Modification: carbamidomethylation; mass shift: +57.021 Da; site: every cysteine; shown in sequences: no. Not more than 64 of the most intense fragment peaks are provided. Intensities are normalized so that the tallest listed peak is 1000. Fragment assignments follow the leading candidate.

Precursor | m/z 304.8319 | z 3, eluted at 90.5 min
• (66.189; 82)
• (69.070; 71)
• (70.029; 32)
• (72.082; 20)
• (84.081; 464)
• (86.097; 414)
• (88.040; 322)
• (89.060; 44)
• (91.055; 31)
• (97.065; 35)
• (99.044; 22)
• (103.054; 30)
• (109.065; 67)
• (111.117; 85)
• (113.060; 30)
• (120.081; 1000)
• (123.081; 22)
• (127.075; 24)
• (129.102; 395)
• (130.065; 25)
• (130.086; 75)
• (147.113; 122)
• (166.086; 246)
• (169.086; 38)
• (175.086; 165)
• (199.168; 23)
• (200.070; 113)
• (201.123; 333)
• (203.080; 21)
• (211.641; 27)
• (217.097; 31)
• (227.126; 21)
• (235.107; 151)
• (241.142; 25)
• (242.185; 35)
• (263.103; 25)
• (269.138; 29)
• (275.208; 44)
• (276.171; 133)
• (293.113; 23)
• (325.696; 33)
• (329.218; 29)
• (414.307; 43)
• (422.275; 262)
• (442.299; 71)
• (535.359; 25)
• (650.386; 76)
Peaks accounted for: 120.081 = F immonium | 84.081 = K-NH3 immonium | 86.097 = L/I immonium | 129.102 = y1-H2O | 88.040 = a1 | 422.275 = y3 | 235.107 = a2 | 276.171 = int FK | 147.113 = y1 | 650.386 = y5 | 130.086 = y1-NH3 | 275.208 = y2 | 325.696 = y5++ | 211.641 = y3++ | 263.103 = b2 | 535.359 = y4
Sequence: DFDIFKK 99%
Theoretical neutral mass: 911.4753 Da
Intensity explained: 66%
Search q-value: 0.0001
Protein: SCD domain-containing protein (PBANKA_1320200, A0A509ASA5)
Position in protein: 203-209
Protein's organism: Plasmodium berghei
Observed mass: 911.474 Da

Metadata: The enzyme used for digestion was trypsin. Instrument: Q Exactive Plus.